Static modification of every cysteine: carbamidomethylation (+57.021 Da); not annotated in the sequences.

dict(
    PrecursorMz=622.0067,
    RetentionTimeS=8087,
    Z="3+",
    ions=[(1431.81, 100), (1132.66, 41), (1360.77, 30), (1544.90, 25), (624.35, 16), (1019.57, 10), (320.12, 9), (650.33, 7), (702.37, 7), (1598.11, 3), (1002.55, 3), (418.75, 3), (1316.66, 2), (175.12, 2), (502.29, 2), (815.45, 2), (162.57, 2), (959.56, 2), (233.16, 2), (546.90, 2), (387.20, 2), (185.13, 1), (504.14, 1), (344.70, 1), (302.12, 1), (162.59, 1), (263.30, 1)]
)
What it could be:
1. GDFIALDLGGSNFRILR (prob. 90%)
Mods: none; Molecular formula: C84H134N24O24; Calculated mass: 1863.0003 Da; Explained intensity: 85%; Backbone bonds with an ion: 7 of 16; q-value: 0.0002; Order not fixed by the main ion series: G1-F3, G9-L16
Peak assignments: y1 = 175.12, y9 = 1019.57, y10 = 1132.66, y11++ = 624.35, y12 = 1360.77, y13 = 1431.81, y14 = 1544.90, b3 = 320.12, y9-NH3 = 1002.55, b3-H2O = 302.12, int(IA) = 185.13

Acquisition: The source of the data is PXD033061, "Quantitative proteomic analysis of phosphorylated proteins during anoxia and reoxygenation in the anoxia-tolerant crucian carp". This sample is of Carassius carassius origin. Sample conditions: material: brain; extract: phosphopeptides (TiO2 enrichment). Cleavage enzyme: trypsin. For these measurements the instrument was Q Exactive.